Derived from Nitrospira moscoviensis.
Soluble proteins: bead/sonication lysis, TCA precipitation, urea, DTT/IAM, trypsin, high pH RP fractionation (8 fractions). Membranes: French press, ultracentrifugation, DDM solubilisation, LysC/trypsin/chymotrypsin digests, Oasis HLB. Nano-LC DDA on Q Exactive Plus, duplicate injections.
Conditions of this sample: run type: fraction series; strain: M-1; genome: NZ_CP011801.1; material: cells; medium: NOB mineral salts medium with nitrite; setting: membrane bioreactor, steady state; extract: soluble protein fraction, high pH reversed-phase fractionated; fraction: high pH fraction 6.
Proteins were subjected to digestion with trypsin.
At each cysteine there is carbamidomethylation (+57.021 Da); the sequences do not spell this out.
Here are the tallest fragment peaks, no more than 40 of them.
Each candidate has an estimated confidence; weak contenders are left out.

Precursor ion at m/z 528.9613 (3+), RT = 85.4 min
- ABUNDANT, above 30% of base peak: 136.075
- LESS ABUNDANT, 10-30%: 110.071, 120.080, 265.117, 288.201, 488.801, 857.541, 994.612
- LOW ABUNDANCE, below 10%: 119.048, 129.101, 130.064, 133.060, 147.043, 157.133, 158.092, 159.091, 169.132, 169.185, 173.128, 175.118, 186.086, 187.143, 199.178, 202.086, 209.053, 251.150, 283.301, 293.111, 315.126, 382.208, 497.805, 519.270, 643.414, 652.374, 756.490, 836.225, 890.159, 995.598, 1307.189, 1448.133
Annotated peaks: y1 at 175.118, y2 at 288.201, y5 at 643.414, y6 at 756.490, y7 at 857.541, y8 at 994.612, y8++ at 497.805, b2 at 293.111, y1-NH3 at 158.092, y8-H2O++ at 488.801, b9-H2O++ at 519.270, a2 at 265.117, internal-NA at 186.086, internal-LH at 251.150, internal-ENA at 315.126, Imm-H at 110.071, Imm-Y at 136.075
Ranking:
#1 YENALHTLLLELR 0.99
Mods: none | Calculated monoisotopic mass: 1583.8671 Da | Mass error: -3.2 ppm | Bonds covered: 7 of 12 | Protein: Putative polysaccharide biosynthesis protein EpsC (epsC, A0A0K2GFY8) | Neutral mass: 1583.862 Da